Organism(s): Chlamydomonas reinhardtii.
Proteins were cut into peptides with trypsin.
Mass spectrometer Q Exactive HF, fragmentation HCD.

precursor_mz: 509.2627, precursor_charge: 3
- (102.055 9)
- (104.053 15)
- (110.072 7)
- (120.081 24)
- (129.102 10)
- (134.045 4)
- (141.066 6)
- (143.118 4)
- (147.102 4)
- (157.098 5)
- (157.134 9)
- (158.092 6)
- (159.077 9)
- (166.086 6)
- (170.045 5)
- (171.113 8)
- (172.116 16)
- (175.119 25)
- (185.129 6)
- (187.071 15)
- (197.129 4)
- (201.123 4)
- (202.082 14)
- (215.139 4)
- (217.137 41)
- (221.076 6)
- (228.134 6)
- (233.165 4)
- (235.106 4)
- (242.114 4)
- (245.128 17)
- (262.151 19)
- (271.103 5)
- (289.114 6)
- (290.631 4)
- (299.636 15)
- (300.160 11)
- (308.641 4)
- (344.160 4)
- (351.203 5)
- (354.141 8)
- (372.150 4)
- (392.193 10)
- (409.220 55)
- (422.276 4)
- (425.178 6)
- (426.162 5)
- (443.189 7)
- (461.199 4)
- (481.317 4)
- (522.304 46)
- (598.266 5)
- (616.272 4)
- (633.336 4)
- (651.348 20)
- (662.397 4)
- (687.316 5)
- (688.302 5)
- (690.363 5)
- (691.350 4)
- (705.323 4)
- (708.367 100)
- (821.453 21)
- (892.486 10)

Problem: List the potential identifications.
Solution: MISNSTAIGEIFSR (99%)

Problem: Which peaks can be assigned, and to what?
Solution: Imm-E (102.06), Imm-M (104.05), Imm-F (120.08), internal IG-CO (143.12), internal AI-CO (157.13), y1-NH3 (158.09), internal GE-CO (159.08), internal IG (171.11), y1 (175.12), internal AI (185.13), internal GE (187.07), internal IS (201.12), internal SN (202.08), a2 (217.14), internal FS (235.11), y2 (262.15), internal SNS-H2O (271.10), internal SNS (289.11), y3-NH3 (392.19), y3 (409.22), y4 (522.30), b6-H2O (616.27), y5-H2O (633.34), y5 (651.35), b7-H2O (687.32), b7-NH3 (688.30), y6-H2O (690.36), b7 (705.32), y6 (708.37), y7 (821.45), y8 (892.49)